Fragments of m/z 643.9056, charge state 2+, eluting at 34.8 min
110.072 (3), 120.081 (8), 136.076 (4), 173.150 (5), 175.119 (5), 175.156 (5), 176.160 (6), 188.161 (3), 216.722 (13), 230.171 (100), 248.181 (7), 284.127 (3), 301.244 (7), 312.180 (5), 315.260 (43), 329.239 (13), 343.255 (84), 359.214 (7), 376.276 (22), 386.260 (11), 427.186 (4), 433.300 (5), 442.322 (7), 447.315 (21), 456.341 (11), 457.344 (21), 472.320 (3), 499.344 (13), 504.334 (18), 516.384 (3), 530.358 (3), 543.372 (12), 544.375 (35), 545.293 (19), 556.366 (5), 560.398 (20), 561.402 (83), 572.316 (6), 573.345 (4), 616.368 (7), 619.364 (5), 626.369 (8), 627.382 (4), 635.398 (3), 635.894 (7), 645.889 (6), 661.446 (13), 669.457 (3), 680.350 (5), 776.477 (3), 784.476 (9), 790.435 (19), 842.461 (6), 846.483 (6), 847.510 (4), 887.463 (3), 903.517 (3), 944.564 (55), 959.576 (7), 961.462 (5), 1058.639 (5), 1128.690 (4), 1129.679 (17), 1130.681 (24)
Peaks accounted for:
y1 +K(+229.16)	376.276
y2 +A	447.315
y3 +L	560.398
y4 +T	661.446
y5 +D	776.477
y6 +A	847.510
y7 +P	944.564
b1 +(+229.16)-I	343.255
b4 +PAD	626.369
y3-NH3	543.372
a1	315.260
prec-NH3^2	635.398
int PAD	284.127
tag ion	230.171
Peptide call: (+229.16)-IPADTLAK(+229.16) 90%
Modifications: a TMT 6/10/11-plex tag on the N-terminus and a TMT 6/10/11-plex tag on K8; Monoisotopic mass: 1285.8011 Da; Matched intensity: 44%; Backbone bonds with an ion: 7 of 7; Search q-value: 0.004; Taxon: Rattus norvegicus; Observed mass: 1285.797 Da; Residues the ladder does not order: none

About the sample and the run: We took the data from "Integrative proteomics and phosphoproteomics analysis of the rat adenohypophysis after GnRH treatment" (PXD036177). Sample source (organism): Rattus norvegicus. Digestion: trypsin. Measured on Q Exactive HF (HCD).